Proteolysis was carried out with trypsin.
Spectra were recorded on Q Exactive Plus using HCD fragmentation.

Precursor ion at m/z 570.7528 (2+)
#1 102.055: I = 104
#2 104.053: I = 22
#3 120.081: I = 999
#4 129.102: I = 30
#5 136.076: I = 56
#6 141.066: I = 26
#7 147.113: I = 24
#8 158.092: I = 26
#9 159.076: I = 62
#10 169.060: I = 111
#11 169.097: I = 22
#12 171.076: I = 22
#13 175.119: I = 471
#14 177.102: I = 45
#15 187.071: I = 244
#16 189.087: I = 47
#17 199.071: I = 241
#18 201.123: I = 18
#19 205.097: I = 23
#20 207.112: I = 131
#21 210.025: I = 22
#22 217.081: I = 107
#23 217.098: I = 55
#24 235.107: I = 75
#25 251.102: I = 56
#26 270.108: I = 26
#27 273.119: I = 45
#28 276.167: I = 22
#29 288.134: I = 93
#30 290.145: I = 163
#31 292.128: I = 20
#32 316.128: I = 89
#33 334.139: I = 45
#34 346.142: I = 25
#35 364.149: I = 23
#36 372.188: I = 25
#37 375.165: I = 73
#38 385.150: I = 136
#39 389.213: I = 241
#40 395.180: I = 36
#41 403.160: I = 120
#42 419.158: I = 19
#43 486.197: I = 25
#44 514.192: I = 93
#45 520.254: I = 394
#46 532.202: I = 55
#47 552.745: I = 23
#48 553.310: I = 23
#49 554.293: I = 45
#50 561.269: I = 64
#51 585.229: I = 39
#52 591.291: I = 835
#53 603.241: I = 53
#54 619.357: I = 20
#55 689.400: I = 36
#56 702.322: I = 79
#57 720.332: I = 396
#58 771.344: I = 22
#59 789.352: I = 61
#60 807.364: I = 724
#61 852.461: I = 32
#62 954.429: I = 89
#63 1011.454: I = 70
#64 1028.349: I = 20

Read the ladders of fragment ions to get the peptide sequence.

The neutral mass of the precursor (m/z 570.7528, 2+) is 1139.491 Da.

y ions, from the C-terminus, starting at water plus a proton (19.018):
y1 175.119: +156.101 = R
y2 290.145: +115.026 = D
y3 389.213: +99.068 = V
y4 520.254: +131.041 = M
y5 591.291: +71.037 = A
y6 720.332: +129.041 = E
y7 807.364: +87.032 = S
y8 954.429: +147.065 = F
y9 1011.454: +57.025 = G
From: last y ion; to: whole peptide (MH+); difference: 129.04 = E

For the b series, read from the N-terminus and start from a proton (1.007):
b(n) 187.071: +186.064 = a gap, perhaps W, or A + D, or E + G
b(n) 334.139: +147.068 = F

The peptide comes out as EGFSEAMVDR, calculated mass 1139.492 Da.

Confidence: 99%
Assignments: 102.055: a1, 104.053: immonium M, 120.081: immonium F, 158.092: y1-NH3, 159.076: a2, 169.060: b2-H2O, 175.119: y1, 177.102: internal-GF-CO, 187.071: b2, 189.087: internal-SE-CO, 199.071: internal-SE-H2O, 205.097: internal-GF, 207.112: internal-FS-CO, 217.081: internal-SE, 217.098: internal-FS-H2O, 235.107: internal-FS, 273.119: y2-NH3, 290.145: y2, 292.128: internal-GFS, 316.128: b3-H2O, 334.139: b3, 346.142: internal-MVD, 364.149: internal-FSE, 372.188: y3-NH3, 389.213: y3, 395.180: y7-H2O++, 403.160: b4-H2O, 419.158: internal-SEAM, 520.254: y4, 532.202: b5-H2O, 591.291: y5, 603.241: b6-H2O, 702.322: y6-H2O, 720.332: y6, 789.352: y7-H2O, 807.364: y7, 954.429: y8, 1011.454: y9